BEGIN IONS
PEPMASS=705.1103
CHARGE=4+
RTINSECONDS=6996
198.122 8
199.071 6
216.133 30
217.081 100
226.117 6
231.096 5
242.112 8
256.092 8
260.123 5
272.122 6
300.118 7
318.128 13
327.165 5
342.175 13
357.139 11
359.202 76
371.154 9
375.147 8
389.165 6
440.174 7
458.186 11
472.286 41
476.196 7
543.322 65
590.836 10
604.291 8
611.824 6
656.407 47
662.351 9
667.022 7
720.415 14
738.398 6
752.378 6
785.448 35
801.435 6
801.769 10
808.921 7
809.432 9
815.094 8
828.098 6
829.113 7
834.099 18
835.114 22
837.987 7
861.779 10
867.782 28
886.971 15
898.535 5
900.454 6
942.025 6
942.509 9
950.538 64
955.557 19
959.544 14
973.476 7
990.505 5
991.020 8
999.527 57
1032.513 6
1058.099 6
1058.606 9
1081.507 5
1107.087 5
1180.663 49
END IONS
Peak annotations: y3 (359.20) | y4 (472.29) | y5 (543.32) | y6 (656.41) | y7 (785.45) | y8 (898.54) | y9 (955.56) | y11 (1180.66) | y11++ (590.84) | y13++ (752.38) | y14++ (808.92) | y16++ (886.97) | y18++ (999.53) | y20++ (1107.09) | y20+++ (738.40) | y22+++ (815.09) | y23+++ (834.10) | y24+++ (867.78) | b2 (217.08) | b3 (318.13) | b4 (375.15) | b5 (476.20) | b20++ (1081.51) | y3-NH3 (342.18) | y16-H3PO4++ (837.99) | y18-H3PO4++ (950.54) | y18-NH3++ (991.02) | y20-H3PO4++ (1058.10) | b2-H2O (199.07) | b3-H2O (300.12) | b4-H2O (357.14) | b5-H2O (458.19) | b20-H3PO4++ (1032.51) | int PQ-CO (198.12) | int SK (216.13) | int PQ (226.12) | int TE (231.10) | int TGT-H2O (242.11) | int TGT (260.12) | int TGTE (389.17) | y20-H3PO4++ isotope (1058.61)
Best hit: TDTGTESKPQGVIRS[+79.9663]PQGLELALPSR
Match confidence: 0.99
Competing matches: none found
Calculated monoisotopic mass: 2816.4070 Da
Precursor mass error: +1.8 ppm
Bonds covered: 17 of 25

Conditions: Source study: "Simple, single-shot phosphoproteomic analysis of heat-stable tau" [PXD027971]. The study covers Macaca mulatta and Rattus norvegicus. Sample details: material: dorsolateral prefrontal cortex; time: 25.3 years of age; age group: aged; extract: heat-stable fraction, TiO2 phosphopeptide enrichment. Peptides were generated by digestion with trypsin. The mass spectrometer used for acquisition was Q Exactive.